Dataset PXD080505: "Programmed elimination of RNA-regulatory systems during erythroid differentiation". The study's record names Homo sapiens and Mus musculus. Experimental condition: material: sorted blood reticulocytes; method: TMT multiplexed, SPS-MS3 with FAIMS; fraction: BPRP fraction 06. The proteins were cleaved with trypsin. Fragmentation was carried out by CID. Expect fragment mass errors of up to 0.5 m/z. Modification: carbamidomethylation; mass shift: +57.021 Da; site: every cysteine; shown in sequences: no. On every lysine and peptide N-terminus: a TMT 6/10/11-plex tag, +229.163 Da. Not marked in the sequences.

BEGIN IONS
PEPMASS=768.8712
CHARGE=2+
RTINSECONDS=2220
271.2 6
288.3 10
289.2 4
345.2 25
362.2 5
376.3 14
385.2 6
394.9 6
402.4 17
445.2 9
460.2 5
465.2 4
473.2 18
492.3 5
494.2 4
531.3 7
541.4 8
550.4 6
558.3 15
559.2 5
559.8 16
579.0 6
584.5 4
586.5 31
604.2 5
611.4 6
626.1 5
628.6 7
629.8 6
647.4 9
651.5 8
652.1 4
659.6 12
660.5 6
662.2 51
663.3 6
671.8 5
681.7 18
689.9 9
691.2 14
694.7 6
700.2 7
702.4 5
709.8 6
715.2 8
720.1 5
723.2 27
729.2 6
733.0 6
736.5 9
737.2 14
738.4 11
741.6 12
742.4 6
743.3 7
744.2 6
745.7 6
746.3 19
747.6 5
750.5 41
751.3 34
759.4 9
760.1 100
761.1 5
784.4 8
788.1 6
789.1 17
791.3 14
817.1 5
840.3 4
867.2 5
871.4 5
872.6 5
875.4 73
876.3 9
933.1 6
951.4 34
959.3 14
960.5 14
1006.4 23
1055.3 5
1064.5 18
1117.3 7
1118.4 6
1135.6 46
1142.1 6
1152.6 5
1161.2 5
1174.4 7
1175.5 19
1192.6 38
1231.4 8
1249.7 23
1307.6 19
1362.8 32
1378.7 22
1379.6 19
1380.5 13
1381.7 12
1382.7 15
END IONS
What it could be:
1) DQLCEMENLR, probability 99%
Mods: only the fixed ones | Error: +0.2 ppm | Matched intensity: 50% | Neutral mass: 1535.728 Da | Stretches of unproven order: none
Interpreted peaks: 271.2 is y2-NH3, 288.3 is y2, 345.2 is b1, 385.2 is y3-NH3, 402.4 is y3, 445.2 is a2, 473.2 is b2, 531.3 is y4, 558.3 is a3, 586.5 is b3, 662.2 is y5, 663.3 is y5 iso1, 729.2 is b4-NH3, 746.3 is b4, 760.1 is precursor-H2O++, 791.3 is y6, 875.4 is b5, 876.3 is b5 iso1, 951.4 is y7, 1006.4 is b6, 1064.5 is y8, 1135.6 is b7, 1175.5 is y9-NH3, 1192.6 is y9, 1231.4 is b8-H2O, 1249.7 is b8, 1362.8 is b9